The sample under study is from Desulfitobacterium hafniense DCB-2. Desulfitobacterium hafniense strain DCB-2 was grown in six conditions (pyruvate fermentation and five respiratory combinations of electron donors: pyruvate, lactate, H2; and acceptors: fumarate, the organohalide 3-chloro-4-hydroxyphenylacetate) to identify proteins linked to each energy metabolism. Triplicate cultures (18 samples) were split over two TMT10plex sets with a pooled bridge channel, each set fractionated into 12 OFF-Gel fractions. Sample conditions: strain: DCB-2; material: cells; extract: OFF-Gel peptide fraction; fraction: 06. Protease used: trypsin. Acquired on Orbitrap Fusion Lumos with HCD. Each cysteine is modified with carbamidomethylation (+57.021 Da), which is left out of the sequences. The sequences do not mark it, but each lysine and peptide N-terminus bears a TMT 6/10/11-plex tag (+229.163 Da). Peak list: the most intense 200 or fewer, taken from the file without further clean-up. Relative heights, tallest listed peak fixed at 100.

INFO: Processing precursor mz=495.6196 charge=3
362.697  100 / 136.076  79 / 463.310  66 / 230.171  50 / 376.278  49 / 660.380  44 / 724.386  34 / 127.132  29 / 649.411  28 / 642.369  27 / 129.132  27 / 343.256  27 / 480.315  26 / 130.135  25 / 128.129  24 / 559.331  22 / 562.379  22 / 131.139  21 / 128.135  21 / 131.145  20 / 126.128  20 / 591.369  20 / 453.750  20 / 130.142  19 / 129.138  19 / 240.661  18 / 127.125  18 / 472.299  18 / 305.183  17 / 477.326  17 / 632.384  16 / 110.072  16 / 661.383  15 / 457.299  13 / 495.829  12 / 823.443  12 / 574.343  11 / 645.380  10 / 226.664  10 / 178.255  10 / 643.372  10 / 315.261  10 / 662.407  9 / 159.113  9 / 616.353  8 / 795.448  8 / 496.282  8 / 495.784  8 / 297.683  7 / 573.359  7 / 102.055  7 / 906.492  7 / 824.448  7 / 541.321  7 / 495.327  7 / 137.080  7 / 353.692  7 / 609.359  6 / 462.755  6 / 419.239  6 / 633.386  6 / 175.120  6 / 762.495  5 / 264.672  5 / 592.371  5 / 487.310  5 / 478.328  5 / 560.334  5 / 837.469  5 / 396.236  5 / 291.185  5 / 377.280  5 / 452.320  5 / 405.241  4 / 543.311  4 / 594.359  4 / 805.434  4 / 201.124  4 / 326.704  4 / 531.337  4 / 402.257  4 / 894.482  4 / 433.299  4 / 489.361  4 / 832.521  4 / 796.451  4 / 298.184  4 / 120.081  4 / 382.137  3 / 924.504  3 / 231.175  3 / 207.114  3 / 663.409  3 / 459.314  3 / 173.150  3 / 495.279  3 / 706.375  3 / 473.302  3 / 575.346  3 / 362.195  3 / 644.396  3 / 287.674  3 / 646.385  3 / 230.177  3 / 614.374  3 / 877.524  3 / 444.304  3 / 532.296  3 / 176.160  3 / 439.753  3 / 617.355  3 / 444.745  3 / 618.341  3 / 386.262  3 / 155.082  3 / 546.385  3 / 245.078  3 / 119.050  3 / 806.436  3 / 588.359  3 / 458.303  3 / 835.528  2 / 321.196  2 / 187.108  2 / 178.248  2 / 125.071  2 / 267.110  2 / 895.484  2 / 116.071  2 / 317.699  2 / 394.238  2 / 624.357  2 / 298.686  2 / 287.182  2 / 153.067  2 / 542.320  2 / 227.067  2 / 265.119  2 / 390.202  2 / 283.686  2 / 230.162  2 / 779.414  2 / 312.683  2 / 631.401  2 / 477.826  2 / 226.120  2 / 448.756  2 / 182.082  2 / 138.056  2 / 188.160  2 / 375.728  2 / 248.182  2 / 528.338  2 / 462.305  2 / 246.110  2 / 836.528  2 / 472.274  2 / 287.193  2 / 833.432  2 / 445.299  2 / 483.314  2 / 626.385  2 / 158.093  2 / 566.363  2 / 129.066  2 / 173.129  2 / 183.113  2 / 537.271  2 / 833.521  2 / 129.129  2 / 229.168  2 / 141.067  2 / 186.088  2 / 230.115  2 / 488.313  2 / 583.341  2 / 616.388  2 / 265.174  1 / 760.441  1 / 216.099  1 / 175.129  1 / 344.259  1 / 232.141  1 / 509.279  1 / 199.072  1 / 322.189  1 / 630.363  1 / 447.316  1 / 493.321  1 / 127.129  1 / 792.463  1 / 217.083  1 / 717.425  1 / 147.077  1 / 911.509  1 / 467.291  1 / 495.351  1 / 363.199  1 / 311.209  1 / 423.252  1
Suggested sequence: LESTYANTK 0.99
Modifications: only the fixed ones | Chemical formula: C60[13C]8H111N13[15N]2O21 | Calculated monoisotopic mass: 1483.8288 Da | Precursor error: +5.5 ppm | Cleavages seen: 8 of 8 | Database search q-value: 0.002 | Taxon: Desulfitobacterium hafniense | Measured neutral mass: 1483.837 Da
Ions assigned: 136.076 = Y immonium, 230.171 = cleaved tag, 376.278 = y1, 660.380 = b4, 127.132 = reporter ion, 642.369 = b4-H2O, 129.132 = reporter ion, 343.256 = b1, 130.135 = reporter ion, 128.129 = reporter ion, 559.331 = b3, 131.139 = reporter ion, 128.135 = reporter ion, 131.145 = reporter ion, 126.128 = reporter ion, 591.369 = y3, 130.142 = reporter ion, 129.138 = reporter ion, 127.125 = reporter ion, 472.299 = b2, 477.326 = y2, 632.384 = a4, 661.383 = b4 M+1, 823.443 = b5, 574.343 = y3-NH3, 645.380 = y4-NH3, 643.372 = b4-H2O M+1, 315.261 = a1, 662.407 = y4, 795.448 = a5, 573.359 = y3-H2O, 102.055 = E immonium, 824.448 = b5 M+1, 541.321 = b3-H2O, 137.080 = Y immonium M+1, 633.386 = a4 M+1, 592.371 = y3 M+1, 478.328 = y2 M+1, 560.334 = b3 M+1, 377.280 = y1 M+1, 805.434 = b5-H2O, 531.337 = a3, 894.482 = b6, 796.451 = a5 M+1, 231.175 = cleaved tag M+1, 663.409 = y4 M+1, 459.314 = y2-H2O, 473.302 = b2 M+1, 575.346 = y3-NH3 M+1, 644.396 = y4-H2O, 287.674 = y3-NH3^2, 646.385 = y4-NH3 M+1, 444.304 = a2, 806.436 = b5-H2O M+1, 895.484 = b6 M+1, 287.182 = y3-H2O^2, 542.320 = b3-H2O M+1, 230.162 = y2-H2O^2, 129.129 = reporter ion, 344.259 = b1 M+1, 127.129 = reporter ion